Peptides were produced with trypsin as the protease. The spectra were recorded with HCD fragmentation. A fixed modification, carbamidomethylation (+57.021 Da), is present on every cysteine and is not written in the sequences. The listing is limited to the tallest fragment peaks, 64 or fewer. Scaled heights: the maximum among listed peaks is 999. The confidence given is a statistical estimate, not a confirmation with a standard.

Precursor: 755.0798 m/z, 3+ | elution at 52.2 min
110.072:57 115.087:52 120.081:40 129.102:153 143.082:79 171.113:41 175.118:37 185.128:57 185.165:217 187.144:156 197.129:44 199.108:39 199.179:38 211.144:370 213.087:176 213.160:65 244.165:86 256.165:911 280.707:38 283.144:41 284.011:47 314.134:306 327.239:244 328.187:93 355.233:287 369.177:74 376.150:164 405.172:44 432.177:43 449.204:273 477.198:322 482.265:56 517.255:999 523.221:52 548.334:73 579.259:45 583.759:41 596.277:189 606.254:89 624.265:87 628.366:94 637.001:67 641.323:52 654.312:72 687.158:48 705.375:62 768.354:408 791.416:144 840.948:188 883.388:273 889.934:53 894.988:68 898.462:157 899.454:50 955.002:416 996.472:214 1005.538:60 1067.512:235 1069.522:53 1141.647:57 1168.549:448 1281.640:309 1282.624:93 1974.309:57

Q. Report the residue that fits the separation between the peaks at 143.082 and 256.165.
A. Gap 113.083: leucine or isoleucine (L/I), residue mass 113.084.

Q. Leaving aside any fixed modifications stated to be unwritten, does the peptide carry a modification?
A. No, none to report.

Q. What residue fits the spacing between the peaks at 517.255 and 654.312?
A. The two peaks differ by 137.057; this matches histidine (H), residue mass 137.059.

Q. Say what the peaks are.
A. 110.072 imm(H) | 115.087 a2 | 143.082 b2 | 175.118 y1 | 185.128 AL internal | 185.165 LV-CO internal | 213.160 LV internal | 256.165 b3 | 327.239 a4 | 328.187 VID internal | 355.233 b4 | 517.255 y4 | 548.334 b11^2 | 641.323 y11^2 | 654.312 y5 | 705.375 y12^2 | 768.354 y6 | 791.416 y14^2 | 840.948 y15^2 | 883.388 y7 | 889.934 y16-NH3^2 | 898.462 y16^2 | 955.002 y17^2 | 996.472 y8 | 1067.512 y9 | 1168.549 y10 | 1281.640 y11

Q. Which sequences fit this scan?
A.
  AALVIDVTAKLTAIDNHPMNR (0.99)

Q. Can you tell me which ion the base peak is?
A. m/z 517.255 corresponds to y4, i.e. the last 4 residues (PMNR), charge 1+.

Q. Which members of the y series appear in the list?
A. y1, y4, y5, y6, y7, y8, y9, y10, y11, y12, y14, y15, y16 and y17.

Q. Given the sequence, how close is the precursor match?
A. The calculated m/z comes out at 755.0791, for an error of +0.9 ppm.

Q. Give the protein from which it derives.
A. Apoptosis facilitator Bcl-2-like protein 14 (BCL2L14, Q9BZR8), residues 272 to 292.